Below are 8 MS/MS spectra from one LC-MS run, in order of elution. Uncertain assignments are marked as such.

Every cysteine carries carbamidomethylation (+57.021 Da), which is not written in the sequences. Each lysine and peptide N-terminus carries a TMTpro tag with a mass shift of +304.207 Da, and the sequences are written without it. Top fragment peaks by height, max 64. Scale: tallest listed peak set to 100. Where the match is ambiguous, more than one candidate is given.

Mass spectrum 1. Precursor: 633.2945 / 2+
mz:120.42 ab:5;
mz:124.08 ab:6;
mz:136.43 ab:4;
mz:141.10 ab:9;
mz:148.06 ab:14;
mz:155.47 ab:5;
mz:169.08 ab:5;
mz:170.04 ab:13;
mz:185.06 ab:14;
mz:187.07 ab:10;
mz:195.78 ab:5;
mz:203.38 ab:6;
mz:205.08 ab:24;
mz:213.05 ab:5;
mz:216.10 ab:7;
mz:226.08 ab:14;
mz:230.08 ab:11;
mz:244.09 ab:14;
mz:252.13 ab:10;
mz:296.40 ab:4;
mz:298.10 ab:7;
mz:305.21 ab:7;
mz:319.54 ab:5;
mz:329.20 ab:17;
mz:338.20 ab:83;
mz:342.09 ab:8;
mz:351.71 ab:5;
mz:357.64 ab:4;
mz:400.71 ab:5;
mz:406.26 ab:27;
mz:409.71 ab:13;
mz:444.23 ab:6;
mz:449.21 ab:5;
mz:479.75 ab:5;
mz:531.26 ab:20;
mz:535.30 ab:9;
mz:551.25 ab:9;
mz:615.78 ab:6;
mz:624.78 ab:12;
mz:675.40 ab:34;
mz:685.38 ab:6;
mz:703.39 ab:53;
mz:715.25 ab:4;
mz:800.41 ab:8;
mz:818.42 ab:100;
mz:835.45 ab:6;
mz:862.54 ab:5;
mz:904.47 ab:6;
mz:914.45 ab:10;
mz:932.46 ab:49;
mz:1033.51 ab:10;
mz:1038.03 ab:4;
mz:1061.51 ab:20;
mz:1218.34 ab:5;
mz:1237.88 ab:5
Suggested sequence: TES(-h2o)VDNEGE - 0.85
Fragment annotation: y1 148.06; y2 205.08; b1 406.26; b2 535.30; b4 703.39; b5 818.42; b6 932.46; b7 1061.51; y2-H2O 187.07; b4-H2O 685.38; b5-H2O 800.41; b6-H2O 914.45; a4 675.40; a6 904.47; a7 1033.51; prec-NH3²⁺ 624.78; internal-NE-CO 216.10; internal-NE-H2O 226.08; internal-DN 230.08; internal-NE 244.09; tag ion 305.21

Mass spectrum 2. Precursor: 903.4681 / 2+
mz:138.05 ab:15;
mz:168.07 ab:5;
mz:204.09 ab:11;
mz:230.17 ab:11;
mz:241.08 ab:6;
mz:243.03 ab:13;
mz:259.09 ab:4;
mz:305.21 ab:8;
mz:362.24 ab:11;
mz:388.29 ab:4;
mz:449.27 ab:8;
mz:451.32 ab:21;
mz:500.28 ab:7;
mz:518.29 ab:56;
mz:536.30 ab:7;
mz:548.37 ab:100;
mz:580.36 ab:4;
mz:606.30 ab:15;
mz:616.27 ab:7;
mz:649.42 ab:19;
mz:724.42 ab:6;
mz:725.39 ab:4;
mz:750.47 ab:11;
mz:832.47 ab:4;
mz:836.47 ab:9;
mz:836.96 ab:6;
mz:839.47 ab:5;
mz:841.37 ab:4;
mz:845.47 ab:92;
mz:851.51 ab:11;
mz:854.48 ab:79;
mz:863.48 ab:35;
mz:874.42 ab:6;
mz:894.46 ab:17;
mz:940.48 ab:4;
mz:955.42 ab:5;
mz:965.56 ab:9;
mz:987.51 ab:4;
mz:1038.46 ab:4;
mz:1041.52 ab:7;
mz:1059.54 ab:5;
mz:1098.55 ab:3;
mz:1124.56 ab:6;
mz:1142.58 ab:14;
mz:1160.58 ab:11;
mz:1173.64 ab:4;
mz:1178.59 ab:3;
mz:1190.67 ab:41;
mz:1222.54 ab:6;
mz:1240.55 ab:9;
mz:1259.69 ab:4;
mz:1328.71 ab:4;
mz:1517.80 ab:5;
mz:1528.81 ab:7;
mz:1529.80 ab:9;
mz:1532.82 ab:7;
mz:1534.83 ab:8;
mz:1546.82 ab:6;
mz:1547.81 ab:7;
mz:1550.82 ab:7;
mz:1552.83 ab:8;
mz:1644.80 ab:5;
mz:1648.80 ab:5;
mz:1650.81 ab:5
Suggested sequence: GSS(ph)PQNTTTPK - 0.99
Fragment annotation: y1 451.32; y2 548.37; y3 649.42; y4 750.47; y5 851.51; y6 965.56; y8 1190.67; b1 362.24; b2 449.27; b3 616.27; b5 841.37; b6 955.42; y8-NH3 1173.64; y9-H3PO4 1259.69; b3-H3PO4 518.29; b7-H2O 1038.46; b8-H3PO4 1059.54; b9-H3PO4 1160.58; b9-H2O 1240.55; prec-H3PO4²⁺ 854.48; prec-H2O²⁺ 894.46; tag ion 305.21

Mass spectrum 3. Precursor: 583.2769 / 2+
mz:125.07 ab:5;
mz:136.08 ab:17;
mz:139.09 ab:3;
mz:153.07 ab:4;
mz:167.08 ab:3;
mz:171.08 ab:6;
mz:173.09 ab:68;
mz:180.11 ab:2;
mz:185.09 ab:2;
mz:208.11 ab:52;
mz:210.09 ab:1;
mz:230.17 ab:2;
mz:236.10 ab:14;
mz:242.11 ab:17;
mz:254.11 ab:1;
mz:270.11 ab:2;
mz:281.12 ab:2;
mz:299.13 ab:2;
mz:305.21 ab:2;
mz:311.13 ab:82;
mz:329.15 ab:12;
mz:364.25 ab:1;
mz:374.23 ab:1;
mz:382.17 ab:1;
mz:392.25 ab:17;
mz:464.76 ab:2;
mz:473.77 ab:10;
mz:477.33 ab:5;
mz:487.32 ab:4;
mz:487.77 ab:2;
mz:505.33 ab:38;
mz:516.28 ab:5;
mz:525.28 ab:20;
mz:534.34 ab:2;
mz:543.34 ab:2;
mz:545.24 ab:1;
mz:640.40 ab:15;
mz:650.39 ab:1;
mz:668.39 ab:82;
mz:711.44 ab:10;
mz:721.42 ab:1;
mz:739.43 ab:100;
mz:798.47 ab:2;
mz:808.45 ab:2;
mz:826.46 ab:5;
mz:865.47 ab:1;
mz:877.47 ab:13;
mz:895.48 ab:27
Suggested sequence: SLYASS(ph)PG - 0.99
Fragment annotation: y2 173.09; b1 392.25; b2 505.33; b3 668.39; b4 739.43; b5 826.46; y3-H3PO4 242.11; y4-H3PO4 329.15; b2-H2O 487.32; b3-H2O 650.39; b4-H2O 721.42; b5-H2O 808.45; b6-H3PO4 895.48; a1 364.25; a2 477.33; a3 640.40; a4 711.44; a5 798.47; immonium Y 136.08; tag ion 305.21

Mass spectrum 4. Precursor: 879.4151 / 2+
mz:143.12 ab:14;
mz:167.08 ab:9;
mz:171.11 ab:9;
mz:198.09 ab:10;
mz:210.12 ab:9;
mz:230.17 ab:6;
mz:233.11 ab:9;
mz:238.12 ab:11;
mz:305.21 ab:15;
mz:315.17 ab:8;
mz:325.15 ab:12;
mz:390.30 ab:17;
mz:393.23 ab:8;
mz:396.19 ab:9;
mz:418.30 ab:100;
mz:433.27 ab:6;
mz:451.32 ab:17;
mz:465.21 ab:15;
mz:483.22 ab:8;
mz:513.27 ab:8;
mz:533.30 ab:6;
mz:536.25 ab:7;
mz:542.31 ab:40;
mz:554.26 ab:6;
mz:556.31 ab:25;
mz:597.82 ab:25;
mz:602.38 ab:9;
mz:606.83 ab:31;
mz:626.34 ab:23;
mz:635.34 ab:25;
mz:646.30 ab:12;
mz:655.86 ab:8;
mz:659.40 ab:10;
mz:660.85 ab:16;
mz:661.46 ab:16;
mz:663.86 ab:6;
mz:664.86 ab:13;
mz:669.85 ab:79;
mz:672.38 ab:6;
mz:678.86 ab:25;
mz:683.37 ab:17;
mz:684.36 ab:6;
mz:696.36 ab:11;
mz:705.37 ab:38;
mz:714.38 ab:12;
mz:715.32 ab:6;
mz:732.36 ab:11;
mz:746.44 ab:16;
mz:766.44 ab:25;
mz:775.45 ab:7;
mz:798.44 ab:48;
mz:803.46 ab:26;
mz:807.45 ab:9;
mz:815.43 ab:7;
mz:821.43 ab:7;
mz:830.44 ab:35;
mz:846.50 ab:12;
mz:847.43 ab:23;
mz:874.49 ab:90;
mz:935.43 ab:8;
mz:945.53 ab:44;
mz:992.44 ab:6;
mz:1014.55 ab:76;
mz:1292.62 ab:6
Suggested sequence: LPSGSGAAS(ph)PTGSAVD - 0.99
Fragment annotation: y2 233.11; y7 646.30; b1 418.30; b3 602.38; b4 659.40; b5 746.44; b6 803.46; b7 874.49; b8 945.53; y8-H3PO4 715.32; b9-H3PO4 1014.55; b11-H2O 1292.62; a1 390.30; a7 846.50; internal-GSAV 315.17; internal-PTGSAV 513.27; tag ion 305.21

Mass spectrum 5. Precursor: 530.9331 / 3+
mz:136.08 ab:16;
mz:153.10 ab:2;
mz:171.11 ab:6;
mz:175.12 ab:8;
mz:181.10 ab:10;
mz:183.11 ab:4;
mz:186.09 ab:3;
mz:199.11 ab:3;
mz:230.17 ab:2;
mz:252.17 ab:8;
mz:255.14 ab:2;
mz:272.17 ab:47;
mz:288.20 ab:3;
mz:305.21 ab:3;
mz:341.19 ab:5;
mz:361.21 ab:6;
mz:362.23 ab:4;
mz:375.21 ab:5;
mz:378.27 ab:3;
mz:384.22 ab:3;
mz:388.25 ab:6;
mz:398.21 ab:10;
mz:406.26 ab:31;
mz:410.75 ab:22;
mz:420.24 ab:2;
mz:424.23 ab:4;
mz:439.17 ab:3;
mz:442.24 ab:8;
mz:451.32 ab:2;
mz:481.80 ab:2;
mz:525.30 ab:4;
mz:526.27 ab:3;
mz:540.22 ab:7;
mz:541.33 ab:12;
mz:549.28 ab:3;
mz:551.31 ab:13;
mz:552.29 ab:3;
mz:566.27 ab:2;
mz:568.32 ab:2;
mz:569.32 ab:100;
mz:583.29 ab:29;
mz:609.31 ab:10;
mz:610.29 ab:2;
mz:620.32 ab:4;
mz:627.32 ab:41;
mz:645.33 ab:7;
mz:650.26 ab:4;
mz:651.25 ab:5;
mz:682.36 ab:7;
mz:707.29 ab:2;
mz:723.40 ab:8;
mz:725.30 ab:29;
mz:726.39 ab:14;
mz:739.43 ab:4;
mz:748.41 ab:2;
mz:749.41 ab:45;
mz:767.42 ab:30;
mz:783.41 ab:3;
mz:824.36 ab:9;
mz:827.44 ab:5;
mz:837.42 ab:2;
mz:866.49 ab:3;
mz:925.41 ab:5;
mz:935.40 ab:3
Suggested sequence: TYPTVGQTS(ph)PR - 0.99
Fragment annotation: y1 175.12; y2 272.17; y3 439.17; y4 540.22; y6 725.30; y7 824.36; y8 925.41; b1 406.26; b2 569.32; b4 767.42; b5 866.49; y2-NH3 255.14; y3-H3PO4 341.19; y4-H3PO4 442.24; y5-H2O 650.26; y5-NH3 651.25; y6-H3PO4 627.32; y6-H2O 707.29; y7-H3PO4 726.39; y8-H3PO4 827.44; b2-H2O 551.31; b4-H2O 749.41; a1 378.27; a2 541.33; a4 739.43; internal-PT-CO 171.11; internal-PT-H2O 181.10; internal-GQ 186.09; internal-PT 199.11; immonium Y 136.08; tag ion 305.21

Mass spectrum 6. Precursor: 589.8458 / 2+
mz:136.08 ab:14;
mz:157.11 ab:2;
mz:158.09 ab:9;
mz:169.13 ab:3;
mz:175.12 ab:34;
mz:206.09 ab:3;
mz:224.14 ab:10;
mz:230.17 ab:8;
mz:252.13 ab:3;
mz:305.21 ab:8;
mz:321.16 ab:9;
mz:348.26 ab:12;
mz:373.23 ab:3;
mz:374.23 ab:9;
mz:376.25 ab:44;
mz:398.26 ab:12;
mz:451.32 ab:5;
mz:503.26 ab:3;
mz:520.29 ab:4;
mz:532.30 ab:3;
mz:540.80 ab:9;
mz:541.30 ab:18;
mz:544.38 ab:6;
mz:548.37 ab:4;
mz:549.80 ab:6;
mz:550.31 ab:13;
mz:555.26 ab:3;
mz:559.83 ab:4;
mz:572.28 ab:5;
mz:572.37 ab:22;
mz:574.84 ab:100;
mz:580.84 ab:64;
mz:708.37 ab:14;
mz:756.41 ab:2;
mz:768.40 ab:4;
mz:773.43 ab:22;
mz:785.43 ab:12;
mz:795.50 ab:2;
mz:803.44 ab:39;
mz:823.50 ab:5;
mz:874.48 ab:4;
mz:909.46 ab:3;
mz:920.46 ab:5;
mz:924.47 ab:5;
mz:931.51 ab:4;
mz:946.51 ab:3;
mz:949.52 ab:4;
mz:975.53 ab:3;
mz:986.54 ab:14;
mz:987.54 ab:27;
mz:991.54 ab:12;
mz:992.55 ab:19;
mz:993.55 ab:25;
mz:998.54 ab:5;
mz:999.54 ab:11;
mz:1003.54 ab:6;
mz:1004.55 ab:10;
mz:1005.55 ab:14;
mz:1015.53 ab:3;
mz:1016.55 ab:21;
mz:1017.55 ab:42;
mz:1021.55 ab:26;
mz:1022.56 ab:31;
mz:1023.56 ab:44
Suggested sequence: APVSS(-h2o)LYR - 0.30
Fragment annotation: y1 175.12; y4 520.29; y7 803.44; b1 376.25; b3 572.37; y1-H2O 157.11; y1-NH3 158.09; y2-NH3 321.16; y4-NH3 503.26; y4-NH3²⁺ 252.13; y7-H2O 785.43; b6-H2O 823.50; a1 348.26; a3 544.38; prec-H2O²⁺ 580.84; immonium Y 136.08; tag ion 305.21

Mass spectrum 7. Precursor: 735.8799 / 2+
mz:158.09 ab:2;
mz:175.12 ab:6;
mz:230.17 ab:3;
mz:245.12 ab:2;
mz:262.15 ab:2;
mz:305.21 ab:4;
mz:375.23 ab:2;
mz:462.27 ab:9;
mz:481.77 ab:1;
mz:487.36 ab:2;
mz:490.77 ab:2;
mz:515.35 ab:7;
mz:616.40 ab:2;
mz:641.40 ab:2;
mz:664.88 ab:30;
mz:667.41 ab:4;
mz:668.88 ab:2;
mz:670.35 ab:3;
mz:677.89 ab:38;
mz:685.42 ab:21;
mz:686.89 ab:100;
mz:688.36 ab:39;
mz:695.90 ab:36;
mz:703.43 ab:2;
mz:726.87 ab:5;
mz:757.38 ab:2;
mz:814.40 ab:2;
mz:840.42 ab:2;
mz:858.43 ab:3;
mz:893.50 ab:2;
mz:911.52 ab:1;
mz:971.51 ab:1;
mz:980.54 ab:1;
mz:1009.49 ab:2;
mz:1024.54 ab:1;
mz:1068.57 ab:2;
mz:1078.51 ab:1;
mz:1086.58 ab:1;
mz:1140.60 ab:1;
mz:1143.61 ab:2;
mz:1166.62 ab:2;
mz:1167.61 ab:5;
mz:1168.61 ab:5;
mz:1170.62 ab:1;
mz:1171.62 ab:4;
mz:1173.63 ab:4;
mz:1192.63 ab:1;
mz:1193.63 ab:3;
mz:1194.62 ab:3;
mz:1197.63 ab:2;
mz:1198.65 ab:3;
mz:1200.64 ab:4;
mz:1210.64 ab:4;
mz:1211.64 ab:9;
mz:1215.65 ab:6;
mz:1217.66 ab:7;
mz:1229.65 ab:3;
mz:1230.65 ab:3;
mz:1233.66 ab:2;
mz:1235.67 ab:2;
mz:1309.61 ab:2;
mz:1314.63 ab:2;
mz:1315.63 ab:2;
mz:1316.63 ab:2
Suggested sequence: PLTS(ph)PESLSR - 0.99
Fragment annotation: y1 175.12; y2 262.15; y3 375.23; y4 462.27; y6 688.36; b2 515.35; b3 616.40; b6 1009.49; y1-NH3 158.09; y2-NH3 245.12; y6-H2O 670.35; y7-H3PO4 757.38; y8-H3PO4 858.43; y9-H3PO4 971.51; b4-H3PO4 685.42; b6-H3PO4 911.52; b7-H2O 1078.51; a2 487.36; prec-H3PO4²⁺ 686.89; prec-H2O²⁺ 726.87; tag ion 305.21

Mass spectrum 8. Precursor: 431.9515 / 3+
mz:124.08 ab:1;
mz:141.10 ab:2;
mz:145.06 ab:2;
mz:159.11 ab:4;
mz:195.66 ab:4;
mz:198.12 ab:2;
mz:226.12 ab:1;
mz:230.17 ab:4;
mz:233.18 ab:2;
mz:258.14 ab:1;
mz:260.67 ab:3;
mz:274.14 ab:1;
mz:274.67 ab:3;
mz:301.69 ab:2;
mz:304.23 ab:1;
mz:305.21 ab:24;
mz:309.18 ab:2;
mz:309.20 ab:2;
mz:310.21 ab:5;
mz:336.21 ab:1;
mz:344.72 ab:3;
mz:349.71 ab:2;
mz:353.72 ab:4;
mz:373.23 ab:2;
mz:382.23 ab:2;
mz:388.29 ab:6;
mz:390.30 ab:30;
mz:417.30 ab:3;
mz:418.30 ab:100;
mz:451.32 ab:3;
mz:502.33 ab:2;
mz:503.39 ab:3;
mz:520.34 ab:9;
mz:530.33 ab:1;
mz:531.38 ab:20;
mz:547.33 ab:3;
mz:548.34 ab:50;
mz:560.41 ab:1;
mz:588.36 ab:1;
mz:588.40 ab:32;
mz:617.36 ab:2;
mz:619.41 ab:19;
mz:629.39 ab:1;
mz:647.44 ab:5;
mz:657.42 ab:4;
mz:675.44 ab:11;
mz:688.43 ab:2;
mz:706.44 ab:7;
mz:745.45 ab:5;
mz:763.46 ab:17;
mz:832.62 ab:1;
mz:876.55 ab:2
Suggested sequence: IIGSVS(-h2o)K - 0.90
Fragment annotation: y1 451.32; y2 520.34; y2²⁺ 260.67; y3 619.41; y3²⁺ 310.21; y4 706.44; y4²⁺ 353.72; y5 763.46; y5²⁺ 382.23; y6 876.55; b1 418.30; b2 531.38; b3 588.40; b4 675.44; y2-H2O 502.33; y3-NH3²⁺ 301.69; y4-H2O 688.43; y4-H2O²⁺ 344.72; y5-H2O 745.45; y5-H2O²⁺ 373.23; b4-H2O 657.42; a1 390.30; a2 503.39; a3 560.41; a4 647.44; internal-GS 145.06; internal-IGS 258.14; tag ion 305.21

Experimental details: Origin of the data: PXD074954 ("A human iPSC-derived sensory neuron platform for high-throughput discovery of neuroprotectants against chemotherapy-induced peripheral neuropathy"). Biological source: Homo sapiens. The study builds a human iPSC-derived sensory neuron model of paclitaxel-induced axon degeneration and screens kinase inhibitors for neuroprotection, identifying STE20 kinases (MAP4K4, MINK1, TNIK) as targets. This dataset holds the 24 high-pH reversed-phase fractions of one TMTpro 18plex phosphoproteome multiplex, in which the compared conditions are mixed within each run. Conditions of this sample: run type: fraction series; extract: Fe-NTA phosphopeptide enrichment; fraction: 6. Enzyme used for proteolysis: trypsin. Setup: Orbitrap Ascend, HCD.